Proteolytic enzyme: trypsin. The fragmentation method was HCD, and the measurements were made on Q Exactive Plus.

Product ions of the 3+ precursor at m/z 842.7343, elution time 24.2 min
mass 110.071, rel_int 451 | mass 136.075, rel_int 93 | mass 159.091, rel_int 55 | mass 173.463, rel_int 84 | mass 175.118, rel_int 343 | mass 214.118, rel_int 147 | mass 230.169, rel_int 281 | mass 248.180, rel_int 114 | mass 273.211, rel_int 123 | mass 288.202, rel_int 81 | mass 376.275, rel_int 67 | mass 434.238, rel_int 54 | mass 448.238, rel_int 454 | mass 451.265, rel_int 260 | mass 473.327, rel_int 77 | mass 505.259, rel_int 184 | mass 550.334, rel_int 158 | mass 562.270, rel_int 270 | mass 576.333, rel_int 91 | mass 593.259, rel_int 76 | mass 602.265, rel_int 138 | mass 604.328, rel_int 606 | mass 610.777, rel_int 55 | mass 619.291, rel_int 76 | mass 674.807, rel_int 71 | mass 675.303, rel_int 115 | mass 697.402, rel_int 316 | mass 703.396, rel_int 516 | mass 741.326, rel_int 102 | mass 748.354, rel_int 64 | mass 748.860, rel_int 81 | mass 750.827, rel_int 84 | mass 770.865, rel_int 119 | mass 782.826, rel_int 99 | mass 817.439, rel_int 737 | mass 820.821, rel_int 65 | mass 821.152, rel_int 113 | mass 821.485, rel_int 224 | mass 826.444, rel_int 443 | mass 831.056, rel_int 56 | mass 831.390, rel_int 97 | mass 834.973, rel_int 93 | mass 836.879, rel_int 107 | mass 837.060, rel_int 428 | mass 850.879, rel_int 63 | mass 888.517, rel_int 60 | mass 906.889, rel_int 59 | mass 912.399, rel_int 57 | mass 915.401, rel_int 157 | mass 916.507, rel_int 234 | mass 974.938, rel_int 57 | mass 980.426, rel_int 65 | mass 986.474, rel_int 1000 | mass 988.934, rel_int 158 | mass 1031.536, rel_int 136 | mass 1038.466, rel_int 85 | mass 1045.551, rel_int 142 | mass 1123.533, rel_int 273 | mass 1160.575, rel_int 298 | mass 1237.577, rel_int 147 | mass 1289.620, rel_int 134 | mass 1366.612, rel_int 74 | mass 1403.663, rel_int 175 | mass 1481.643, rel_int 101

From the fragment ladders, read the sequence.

The neutral mass is 2525.181 Da for the 3+ precursor at m/z 842.7343.

Beginning at water plus a proton (19.018), read the y ions from the C-terminus:
y1 175.118: +156.100 = R
y2 288.202: +113.084 = L/I
y3 451.265: +163.063 = Y
y4 550.334: +99.069 = V
y5 697.402: +147.068 = F
y6 826.444: +129.042 = E
y7 986.474: +160.030 = C(+57.02)
y8 1123.533: +137.059 = H
y9 1237.577: +114.044 = N
y10 1366.612: +129.035 = E
y11 1481.643: +115.031 = D
Interval from the last y ion to the full peptide (MH+): 1044.55 = residues left unassigned

We read the b series from the N-terminus, starting from a proton (1.007):
b ion 448.238: +447.231 = tentatively A + M(+15.99), or M + S, after taking off the terminal +229.16, order unknown
b ion 505.259: +57.021 = G
b ion 604.328: +99.069 = V
b ion 703.396: +99.068 = V
b ion 817.439: +114.043 = N
b ion 916.507: +99.068 = V
b ion 1045.551: +129.044 = E
b ion 1160.575: +115.024 = D
b ion 1289.620: +129.045 = E
b ion 1403.663: +114.043 = N

From these steps alone: [447.231]GVVNVEDENHC[+57.0215]EFVYLR. Leu and Ile weigh the same, so both are written L.

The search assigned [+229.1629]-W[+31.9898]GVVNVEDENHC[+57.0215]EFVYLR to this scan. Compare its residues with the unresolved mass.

447.231: [+229.1629]-W[+31.9898], 447.232 by calculation
Peptide mass: 2525.185 Da (calculated).

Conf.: 90%
Fragment assignments: {"175.12": "y1", "288.20": "y2", "451.27": "y3", "550.33": "y4", "697.40": "y5", "826.44": "y6", "986.47": "y7", "1123.53": "y8", "562.27": "y8(2+)", "1237.58": "y9", "619.29": "y9(2+)", "1366.61": "y10", "1481.64": "y11", "741.33": "y11(2+)", "912.40": "y14(2+)", "448.24": "b1", "505.26": "b2", "604.33": "b3", "703.40": "b4", "817.44": "b5", "916.51": "b6", "1045.55": "b7", "1160.58": "b8", "1289.62": "b9", "1403.66": "b10", "770.87": "b11(2+)", "850.88": "b12(2+)", "915.40": "b13(2+)", "988.93": "b14(2+)", "1038.47": "b15(2+)", "434.24": "y3-NH3", "610.78": "y9-NH3(2+)", "674.81": "y10-H2O(2+)", "675.30": "y10-NH3(2+)", "906.89": "b13-NH3(2+)", "980.43": "b14-NH3(2+)", "576.33": "a3", "888.52": "a6", "837.06": "precursor-NH3(3+)", "214.12": "internal-VN", "110.07": "Imm-H", "136.08": "Imm-Y", "159.09": "Imm-W", "230.17": "whole tag"}